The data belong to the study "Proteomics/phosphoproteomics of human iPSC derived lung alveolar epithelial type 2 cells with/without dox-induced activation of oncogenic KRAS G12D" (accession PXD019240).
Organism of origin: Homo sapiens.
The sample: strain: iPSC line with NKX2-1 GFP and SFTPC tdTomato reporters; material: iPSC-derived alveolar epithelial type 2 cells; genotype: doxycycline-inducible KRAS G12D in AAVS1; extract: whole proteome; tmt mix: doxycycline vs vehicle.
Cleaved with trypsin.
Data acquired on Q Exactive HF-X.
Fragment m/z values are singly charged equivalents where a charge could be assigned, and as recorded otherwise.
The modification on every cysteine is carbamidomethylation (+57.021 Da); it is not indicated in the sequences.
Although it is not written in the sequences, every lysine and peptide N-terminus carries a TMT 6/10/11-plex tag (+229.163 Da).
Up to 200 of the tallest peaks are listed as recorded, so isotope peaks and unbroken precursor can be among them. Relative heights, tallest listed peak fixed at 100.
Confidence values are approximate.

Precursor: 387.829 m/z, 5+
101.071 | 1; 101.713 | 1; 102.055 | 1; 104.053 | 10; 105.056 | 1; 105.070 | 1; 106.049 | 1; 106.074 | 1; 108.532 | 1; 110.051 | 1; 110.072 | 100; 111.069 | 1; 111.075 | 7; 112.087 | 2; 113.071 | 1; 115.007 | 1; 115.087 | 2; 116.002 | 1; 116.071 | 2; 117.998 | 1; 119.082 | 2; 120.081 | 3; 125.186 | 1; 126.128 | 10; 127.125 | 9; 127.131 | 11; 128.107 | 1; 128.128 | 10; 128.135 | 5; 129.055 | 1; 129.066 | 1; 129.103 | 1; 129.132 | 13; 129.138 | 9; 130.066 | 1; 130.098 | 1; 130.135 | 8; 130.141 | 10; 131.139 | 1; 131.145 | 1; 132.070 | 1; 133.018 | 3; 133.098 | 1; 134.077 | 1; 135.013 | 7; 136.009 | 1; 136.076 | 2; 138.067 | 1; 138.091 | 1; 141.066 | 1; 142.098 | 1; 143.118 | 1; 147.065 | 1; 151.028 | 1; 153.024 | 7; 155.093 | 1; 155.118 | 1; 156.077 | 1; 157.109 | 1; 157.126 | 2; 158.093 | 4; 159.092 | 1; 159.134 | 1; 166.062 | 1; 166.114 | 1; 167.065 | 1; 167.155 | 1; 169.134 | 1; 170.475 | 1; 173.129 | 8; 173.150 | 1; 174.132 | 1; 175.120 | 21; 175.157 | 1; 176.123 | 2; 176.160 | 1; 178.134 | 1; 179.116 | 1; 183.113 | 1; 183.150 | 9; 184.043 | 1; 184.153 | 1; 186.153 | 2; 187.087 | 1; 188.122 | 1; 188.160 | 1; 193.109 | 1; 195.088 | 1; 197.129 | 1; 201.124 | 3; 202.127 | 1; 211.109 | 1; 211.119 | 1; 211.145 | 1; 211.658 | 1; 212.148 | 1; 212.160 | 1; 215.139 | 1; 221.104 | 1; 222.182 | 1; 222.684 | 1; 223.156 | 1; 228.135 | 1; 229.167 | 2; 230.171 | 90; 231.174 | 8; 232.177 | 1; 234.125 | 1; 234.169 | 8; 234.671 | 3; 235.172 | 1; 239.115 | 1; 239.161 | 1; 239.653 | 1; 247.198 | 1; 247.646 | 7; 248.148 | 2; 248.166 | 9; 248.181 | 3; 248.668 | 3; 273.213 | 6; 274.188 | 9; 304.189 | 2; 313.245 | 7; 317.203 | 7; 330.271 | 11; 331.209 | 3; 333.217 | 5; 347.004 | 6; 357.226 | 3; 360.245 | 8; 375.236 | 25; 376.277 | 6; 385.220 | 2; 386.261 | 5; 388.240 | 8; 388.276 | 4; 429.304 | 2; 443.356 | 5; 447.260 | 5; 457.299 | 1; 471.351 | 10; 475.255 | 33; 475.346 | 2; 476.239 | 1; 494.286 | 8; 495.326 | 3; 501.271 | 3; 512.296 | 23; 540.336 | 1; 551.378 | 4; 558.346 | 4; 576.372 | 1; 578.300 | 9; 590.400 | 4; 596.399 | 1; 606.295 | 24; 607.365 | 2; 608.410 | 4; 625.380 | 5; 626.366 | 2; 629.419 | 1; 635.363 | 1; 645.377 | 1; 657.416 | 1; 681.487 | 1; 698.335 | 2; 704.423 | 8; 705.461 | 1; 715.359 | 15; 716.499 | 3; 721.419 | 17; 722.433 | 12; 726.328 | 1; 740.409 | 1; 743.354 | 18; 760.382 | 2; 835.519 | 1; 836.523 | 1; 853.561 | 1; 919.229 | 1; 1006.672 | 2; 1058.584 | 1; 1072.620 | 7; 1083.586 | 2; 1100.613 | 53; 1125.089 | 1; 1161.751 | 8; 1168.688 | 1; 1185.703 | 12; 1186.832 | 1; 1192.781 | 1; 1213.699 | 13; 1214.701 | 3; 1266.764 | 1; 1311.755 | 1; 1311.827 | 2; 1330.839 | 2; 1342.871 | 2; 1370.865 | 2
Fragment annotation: 175.120 = y1 +R, 274.188 = y2 +V, 375.236 = y3 +T, 188.122 = y3^2+, 512.296 = y4 +H, 625.380 = y5 +L, 722.433 = y6 +P, 835.519 = y7 +I, 1192.781 = y8 +K, 475.255 = b2 +MN, 606.295 = b3 +M, 743.354 = b4 +H, 1100.613 = b5 +K, 1213.699 = b6 +I, 157.109 = y1-18, 158.093 = y1-17, 357.226 = y3-18, 179.116 = y3-18^2+, 494.286 = y4-18, 247.646 = y4-18^2+, 607.365 = y5-18, 304.189 = y5-18^2+, 704.423 = y6-18, 1311.827 = y9-18, 726.328 = b4-17, 1083.586 = b5-17, 333.217 = a1, 447.260 = a2, 578.300 = a3, 715.359 = a4, 1072.620 = a5, 1185.703 = a6, 173.129 = TV-28 internal, 183.113 = TV-18 internal, 183.150 = IP-28 internal, 201.124 = TV internal, 211.119 = HT-28 internal, 211.145 = IP internal, 221.104 = HT-18 internal, 239.115 = HT internal, 443.356 = KI-28 internal, 471.351 = KI internal, 495.326 = HK internal, 608.410 = HKI internal, 626.366 = MHK internal, 681.487 = KIPL internal, 705.461 = HKIP internal, 740.409 = NMHK internal, 104.053 = Imm-M, 110.072 = Imm-H, 112.087 = Imm-R-17, 230.171 = cleaved tag, 126.128 = reporter, 127.125 = reporter, 127.131 = reporter, 128.128 = reporter, 128.135 = reporter, 129.132 = reporter, 129.138 = reporter, 130.135 = reporter, 130.141 = reporter, 131.139 = reporter, 131.145 = reporter, 105.056 = Imm-M isotope, 111.075 = Imm-H isotope, 174.132 = TV-28 internal isotope, 176.123 = y1 isotope, 184.153 = IP-28 internal isotope, 202.127 = TV internal isotope, 212.148 = IP internal isotope, 231.174 = cleaved tag isotope, 232.177 = cleaved tag 2nd isotope, 248.148 = y4-18^2+ isotope, 1214.701 = b6 isotope
Ranked matches:
1) MNMHKIPLHTVR 99%
Explained intensity: 74%
Cleavages seen: 10 of 11
Protein match: Double-strand break repair protein MRE11 (MRE11, P49959)
Stretches of unproven order: M1-N2